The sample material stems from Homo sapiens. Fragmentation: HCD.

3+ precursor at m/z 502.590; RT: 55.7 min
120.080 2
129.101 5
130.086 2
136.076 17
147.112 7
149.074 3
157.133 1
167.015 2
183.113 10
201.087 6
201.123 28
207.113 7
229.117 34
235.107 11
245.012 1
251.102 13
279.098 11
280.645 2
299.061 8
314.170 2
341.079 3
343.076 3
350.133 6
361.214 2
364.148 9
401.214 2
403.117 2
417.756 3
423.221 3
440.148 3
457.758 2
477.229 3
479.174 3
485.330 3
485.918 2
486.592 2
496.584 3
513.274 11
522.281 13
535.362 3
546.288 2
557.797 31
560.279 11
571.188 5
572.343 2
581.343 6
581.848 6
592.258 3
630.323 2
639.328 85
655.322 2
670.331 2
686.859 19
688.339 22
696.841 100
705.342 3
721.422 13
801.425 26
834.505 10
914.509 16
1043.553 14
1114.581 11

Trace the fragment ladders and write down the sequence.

The precursor has m/z 502.590 and charge 3+, which gives a neutral mass of 1504.748 Da.

Reading from the C-terminal end, the y series starts at water plus a proton (19.018):
y1 147.112: +128.094 = K
y3 423.221: +276.109 = perhaps E + F (order unknown)
y4 560.279: +137.058 = H
y5 688.339: +128.060 = Q
y6 801.425: +113.086 = L/I
y7 914.509: +113.084 = L/I
y8 1043.553: +129.044 = E
y9 1114.581: +71.028 = A
Mass difference, last y ion to MH+: 391.17 = an unread stretch

b series, N-terminal end first, starting from the mass of a proton (1.007):
b2 229.117: +228.110 = perhaps D + L/I, or E + V, or M + P (order unknown)
b ion 592.258: +363.141 = an unread stretch
b ion 705.342: +113.084 = L/I

From b 229.117, y 1114.581 and the neutral mass: 163.06 = Y

Together the steps give [gap 228.110]YAELLQH[gap 276.109]K, with each open stretch written as its mass. L is written for L/I.

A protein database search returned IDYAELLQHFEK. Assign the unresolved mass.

ID weighs 228.111, for the gap of 228.110.
FE weighs 276.111, for the gap of 276.109.
Total: 1504.756 Da calculated, 1504.748 Da from the precursor.

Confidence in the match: confident
Peak annotations:
- 120.080: F immonium
- 129.101: y1-H2O
- 130.086: y1-NH3
- 136.076: Y immonium
- 147.112: y1
- 201.087: AE internal
- 201.123: a2
- 207.113: YA-CO internal
- 229.117: b2
- 235.107: YA internal
- 251.102: DY-CO internal
- 279.098: DY internal
- 280.645: y4^2+
- 314.170: AEL internal
- 350.133: DYA internal
- 364.148: YAE internal
- 401.214: y6^2+
- 423.221: y3
- 457.758: y7^2+
- 477.229: YAEL internal
- 479.174: DYAE internal
- 496.584: precursor-H2O^3+
- 513.274: y8-H2O^2+
- 522.281: y8^2+
- 557.797: y9^2+
- 560.279: y4
- 592.258: b5
- 630.323: y10-H2O^2+
- 639.328: y10^2+
- 670.331: y5-H2O
- 688.339: y5
- 696.841: y11^2+
- 705.342: b6
- 801.425: y6
- 914.509: y7
- 1043.553: y8
- 1114.581: y9